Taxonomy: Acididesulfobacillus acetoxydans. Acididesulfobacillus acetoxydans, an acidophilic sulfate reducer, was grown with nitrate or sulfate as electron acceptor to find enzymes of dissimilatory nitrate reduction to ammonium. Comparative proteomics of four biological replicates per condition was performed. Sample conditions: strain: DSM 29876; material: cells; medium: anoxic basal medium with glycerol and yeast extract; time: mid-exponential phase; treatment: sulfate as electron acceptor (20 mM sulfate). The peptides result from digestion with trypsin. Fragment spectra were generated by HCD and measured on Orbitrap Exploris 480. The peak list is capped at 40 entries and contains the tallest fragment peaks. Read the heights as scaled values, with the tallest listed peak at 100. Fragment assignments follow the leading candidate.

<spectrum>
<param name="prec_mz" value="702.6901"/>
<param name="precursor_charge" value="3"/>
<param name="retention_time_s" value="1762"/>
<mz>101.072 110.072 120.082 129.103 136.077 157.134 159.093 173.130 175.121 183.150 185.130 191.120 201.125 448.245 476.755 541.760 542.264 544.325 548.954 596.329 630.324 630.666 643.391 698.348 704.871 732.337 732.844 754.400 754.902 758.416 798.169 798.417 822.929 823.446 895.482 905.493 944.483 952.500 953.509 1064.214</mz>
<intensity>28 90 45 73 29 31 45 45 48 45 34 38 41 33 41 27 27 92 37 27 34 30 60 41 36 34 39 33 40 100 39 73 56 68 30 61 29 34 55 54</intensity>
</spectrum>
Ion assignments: y_1 at 175.12 | y_5 at 544.33 | y_6 at 643.39 | y_7 at 758.42 | y_8 at 895.48 | y_8 2+ at 448.25 | y_9 at 952.50 | y_9 2+ at 476.76 | y_13 2+ at 704.87 | y_14 2+ at 754.40 | y_15 2+ at 822.93 | y_17 2+ at 944.48 | b_6 at 698.35 | b_13 2+ at 732.34 | a_2 at 191.12 | int. AL-CO at 157.13 | int. AL at 185.13 | imm. Q at 101.07 | imm. H at 110.07 | imm. F at 120.08 | imm. W at 159.09 | b_13 2+ M+1 at 732.84 | y_14 2+ M+1 at 754.90
Shortlist:
1. AFGWHVIEVDGHDVGALQR, secure, 99%
Mass error: +2.0 ppm
Bond coverage: 10 of 18
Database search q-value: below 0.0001
Protein match: 1-deoxy-D-xylulose-5-phosphate synthase (DEACI_0331, A0A8S0WKY8)
Species: Acididesulfobacillus acetoxydans
Measured neutral mass: 2105.048 Da
Residues the ladder does not order: A1-F2, G3-W4, I7-D10, G15-Q18